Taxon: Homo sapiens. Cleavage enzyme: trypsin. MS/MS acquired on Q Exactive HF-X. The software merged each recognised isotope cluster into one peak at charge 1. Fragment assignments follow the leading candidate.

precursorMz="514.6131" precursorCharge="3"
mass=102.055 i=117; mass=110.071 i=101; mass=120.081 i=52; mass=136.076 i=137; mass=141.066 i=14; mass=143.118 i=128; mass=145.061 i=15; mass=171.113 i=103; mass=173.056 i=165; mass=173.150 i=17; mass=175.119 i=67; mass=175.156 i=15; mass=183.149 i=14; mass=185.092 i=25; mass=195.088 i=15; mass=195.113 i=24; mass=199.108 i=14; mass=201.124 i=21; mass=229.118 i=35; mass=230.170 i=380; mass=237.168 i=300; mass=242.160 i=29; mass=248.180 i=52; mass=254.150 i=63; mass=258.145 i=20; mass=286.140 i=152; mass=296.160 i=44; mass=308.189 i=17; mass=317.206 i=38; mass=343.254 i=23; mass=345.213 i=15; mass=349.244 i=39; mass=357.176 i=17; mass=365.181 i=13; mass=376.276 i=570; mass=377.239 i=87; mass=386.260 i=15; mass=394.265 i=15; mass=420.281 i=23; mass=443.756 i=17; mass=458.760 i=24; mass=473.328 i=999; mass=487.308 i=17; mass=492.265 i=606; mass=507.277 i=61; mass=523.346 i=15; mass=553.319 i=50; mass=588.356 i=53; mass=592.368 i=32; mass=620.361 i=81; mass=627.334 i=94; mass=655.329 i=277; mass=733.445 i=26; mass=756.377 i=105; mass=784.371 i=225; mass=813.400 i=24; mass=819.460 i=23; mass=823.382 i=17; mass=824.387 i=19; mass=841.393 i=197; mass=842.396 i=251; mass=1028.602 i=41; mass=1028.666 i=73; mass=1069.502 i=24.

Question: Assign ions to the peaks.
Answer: 376.276 y1 +K(tmt), 473.328 y2 +P, 237.168 y2++, 588.356 y3 +D, 377.239 b1 +(tmt)-F, 492.265 b2 +D, 655.329 b3 +Y, 784.371 b4 +E, 841.393 b5 +G, 1069.502 b7 +LD, 823.382 b5-H2O, 349.244 a1, 627.334 a3, 756.377 a4, 813.400 a5, 143.118 internal GL-CO, 171.113 internal GL, 201.124 internal LD-CO, 229.118 internal LD, 286.140 internal GLD, 102.055 E immonium, 120.081 F immonium, 136.076 Y immonium, 230.170 intact tag

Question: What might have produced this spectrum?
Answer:
#1 (tmt)-FDYEGLDPK(tmt)	99%

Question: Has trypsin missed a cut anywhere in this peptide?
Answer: The peptide contains none.

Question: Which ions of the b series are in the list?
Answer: b1, b2, b3, b4, b5 and b7.

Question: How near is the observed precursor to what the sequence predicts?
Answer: With a calculated m/z of 514.6132, the error comes to -0.3 ppm.

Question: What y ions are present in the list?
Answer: y1, y2 and y3.